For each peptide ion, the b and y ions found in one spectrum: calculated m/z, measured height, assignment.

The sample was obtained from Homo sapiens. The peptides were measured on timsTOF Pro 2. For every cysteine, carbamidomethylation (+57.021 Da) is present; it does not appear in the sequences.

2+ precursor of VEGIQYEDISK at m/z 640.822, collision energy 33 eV
1052.526 (int. 75) = y9
995.504 (int. 48) = y8
882.420 (int. 93) = y7
819.388 (int. 48) = b7
754.362 (int. 89) = y6
690.346 (int. 70) = b6
591.298 (int. 93) = y5
527.282 (int. 41) = b5
462.256 (int. 36) = y4
399.224 (int. 43) = b4
347.229 (int. 21) = y3
286.140 (int. 20) = b3
234.145 (int. 79) = y2
229.118 (int. 100) = b2

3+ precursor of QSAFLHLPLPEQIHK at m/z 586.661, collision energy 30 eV
1007.567 (int. 8) = b9
961.547 (int. 39) = y8
864.494 (int. 20) = y7
815.459 (int. 29) = y14^2+
806.436 (int. 35) = b14^2+
797.430 (int. 17) = b7
771.943 (int. 38) = y13^2+
751.410 (int. 100) = y6
684.346 (int. 9) = b6
662.890 (int. 39) = y11^2+
654.357 (int. 28) = y5
537.819 (int. 59) = y9^2+
525.314 (int. 31) = y4
481.277 (int. 40) = y8^2+
434.203 (int. 22) = b4
399.219 (int. 32) = b7^2+
397.256 (int. 56) = y3
376.208 (int. 65) = y6^2+
342.677 (int. 37) = b6^2+
287.135 (int. 16) = b3
284.172 (int. 31) = y2

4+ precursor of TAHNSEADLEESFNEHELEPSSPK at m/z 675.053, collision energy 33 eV
1068.459 (int. 41) = b10
1023.511 (int. 36) = y9
993.950 (int. 40) = y17^2+
939.417 (int. 60) = b9
936.437 (int. 12) = y16^2+
886.452 (int. 31) = y8
879.894 (int. 82) = y15^2+
826.333 (int. 100) = b8
815.373 (int. 86) = y14^2+
757.409 (int. 22) = y7
750.852 (int. 90) = y13^2+
711.306 (int. 37) = b7
707.336 (int. 44) = y12^2+
644.325 (int. 47) = y6
640.269 (int. 71) = b6
633.802 (int. 54) = y11^2+
599.255 (int. 43) = b11^2+
534.733 (int. 27) = b10^2+
515.282 (int. 47) = y5
512.259 (int. 63) = y9^2+
511.226 (int. 46) = b5
470.212 (int. 30) = b9^2+
424.194 (int. 15) = b4
413.670 (int. 94) = b8^2+
331.198 (int. 11) = y3
320.638 (int. 71) = b6^2+
310.151 (int. 51) = b3
244.166 (int. 47) = y2

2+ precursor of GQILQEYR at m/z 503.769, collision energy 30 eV
821.452 (int. 63) = y6
708.367 (int. 55) = y5
595.283 (int. 100) = y4
467.225 (int. 14) = y3
412.255 (int. 9) = b4
338.182 (int. 31) = y2
299.171 (int. 27) = b3

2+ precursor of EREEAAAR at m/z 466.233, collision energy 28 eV
757.348 (int. 40) = b7
686.310 (int. 74) = b6
646.315 (int. 69) = y6
615.273 (int. 45) = b5
544.236 (int. 84) = b4
517.273 (int. 82) = y5
415.194 (int. 34) = b3
388.230 (int. 100) = y4
317.193 (int. 82) = y3

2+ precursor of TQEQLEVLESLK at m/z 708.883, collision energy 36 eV
1187.652 (int. 14) = y10
1058.609 (int. 29) = y9
941.494 (int. 6) = b8
930.551 (int. 31) = y8
817.467 (int. 52) = y7
729.341 (int. 29) = b6
688.424 (int. 100) = y6
600.299 (int. 29) = b5
589.356 (int. 21) = y5
487.215 (int. 9) = b4
476.271 (int. 34) = y4
359.156 (int. 55) = b3
347.229 (int. 66) = y3
260.197 (int. 29) = y2
230.114 (int. 20) = b2

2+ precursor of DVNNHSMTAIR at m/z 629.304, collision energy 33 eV
1043.505 (int. 18) = y9
929.462 (int. 82) = y8
899.368 (int. 32) = b8
815.419 (int. 31) = y7
678.360 (int. 100) = y6
667.279 (int. 54) = b6
591.328 (int. 39) = y5
580.247 (int. 58) = b5
460.288 (int. 54) = y4
443.188 (int. 50) = b4
359.240 (int. 54) = y3
329.146 (int. 62) = b3
288.203 (int. 72) = y2

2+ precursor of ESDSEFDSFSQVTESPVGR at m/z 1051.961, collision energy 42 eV
1358.538 (int. 39) = b12
1131.411 (int. 12) = b10
1059.543 (int. 12) = y10
972.511 (int. 12) = y9
897.311 (int. 68) = b8
844.452 (int. 80) = y8
810.279 (int. 70) = b7
745.384 (int. 100) = y7
695.252 (int. 34) = b6
644.336 (int. 45) = y6
548.183 (int. 52) = b5
515.294 (int. 98) = y5
428.262 (int. 67) = y4
419.141 (int. 61) = b4
232.140 (int. 30) = y2

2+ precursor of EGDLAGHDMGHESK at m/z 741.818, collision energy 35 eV
1068.453 (int. 100) = y10
940.394 (int. 34) = y8
803.335 (int. 60) = y7
795.327 (int. 36) = b8
688.308 (int. 70) = y6
680.300 (int. 16) = b7
557.268 (int. 40) = y5
543.241 (int. 66) = b6
486.219 (int. 36) = b5
415.182 (int. 70) = b4
363.187 (int. 31) = y3
302.098 (int. 39) = b3

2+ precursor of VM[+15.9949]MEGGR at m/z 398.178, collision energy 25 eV
696.280 (int. 16) = y6
549.245 (int. 100) = y5
418.204 (int. 24) = y4
378.152 (int. 11) = b3
289.162 (int. 13) = y3
247.111 (int. 20) = b2